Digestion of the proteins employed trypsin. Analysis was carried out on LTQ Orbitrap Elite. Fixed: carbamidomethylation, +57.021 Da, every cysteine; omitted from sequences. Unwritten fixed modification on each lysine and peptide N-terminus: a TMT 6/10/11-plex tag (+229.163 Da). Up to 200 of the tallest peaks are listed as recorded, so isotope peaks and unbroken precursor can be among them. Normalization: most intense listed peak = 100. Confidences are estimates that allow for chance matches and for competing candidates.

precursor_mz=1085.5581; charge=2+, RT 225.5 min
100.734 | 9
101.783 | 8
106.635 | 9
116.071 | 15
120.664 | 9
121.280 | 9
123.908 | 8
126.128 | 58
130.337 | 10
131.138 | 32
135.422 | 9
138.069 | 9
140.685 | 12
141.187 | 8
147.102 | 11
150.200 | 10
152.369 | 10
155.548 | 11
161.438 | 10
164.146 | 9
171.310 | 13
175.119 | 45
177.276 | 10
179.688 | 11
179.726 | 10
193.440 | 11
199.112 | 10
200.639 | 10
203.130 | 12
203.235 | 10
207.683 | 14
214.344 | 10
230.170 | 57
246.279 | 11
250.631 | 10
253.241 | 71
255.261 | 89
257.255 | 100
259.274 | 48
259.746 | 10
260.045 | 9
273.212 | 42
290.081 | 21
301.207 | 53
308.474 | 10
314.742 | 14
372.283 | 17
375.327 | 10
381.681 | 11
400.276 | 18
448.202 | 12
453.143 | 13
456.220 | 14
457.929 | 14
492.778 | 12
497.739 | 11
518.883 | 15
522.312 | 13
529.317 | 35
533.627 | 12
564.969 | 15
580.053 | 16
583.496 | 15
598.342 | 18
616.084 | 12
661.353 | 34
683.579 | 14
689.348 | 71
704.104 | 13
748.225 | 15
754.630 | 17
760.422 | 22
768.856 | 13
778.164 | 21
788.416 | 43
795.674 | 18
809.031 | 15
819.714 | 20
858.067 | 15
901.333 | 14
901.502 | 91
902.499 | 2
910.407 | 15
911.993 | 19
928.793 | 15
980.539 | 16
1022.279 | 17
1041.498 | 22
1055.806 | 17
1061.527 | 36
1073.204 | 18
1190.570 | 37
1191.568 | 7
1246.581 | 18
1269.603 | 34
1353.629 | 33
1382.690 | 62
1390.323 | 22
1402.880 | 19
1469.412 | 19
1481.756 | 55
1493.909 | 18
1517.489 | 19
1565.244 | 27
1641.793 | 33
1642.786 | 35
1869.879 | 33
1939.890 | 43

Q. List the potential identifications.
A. AVECVLCEYVLSTLER (99%)

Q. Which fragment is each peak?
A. 175.119: y1, 980.539: y8, 1269.603: y10, 1382.690: y11, 1481.756: y12, 1641.793: y13, 301.207: b1, 400.276: b2, 529.317: b3, 689.348: b4, 788.416: b5, 901.502: b6, 1061.527: b7, 1190.570: b8, 1353.629: b9, 273.212: a1, 372.283: a2, 661.353: a4, 760.422: a5, 453.143: int. CEY, 230.170: tag ion, 126.128: tag reporter, 131.138: tag reporter, 902.499: b6 13C, 1191.568: b8 13C, 1642.786: y13 13C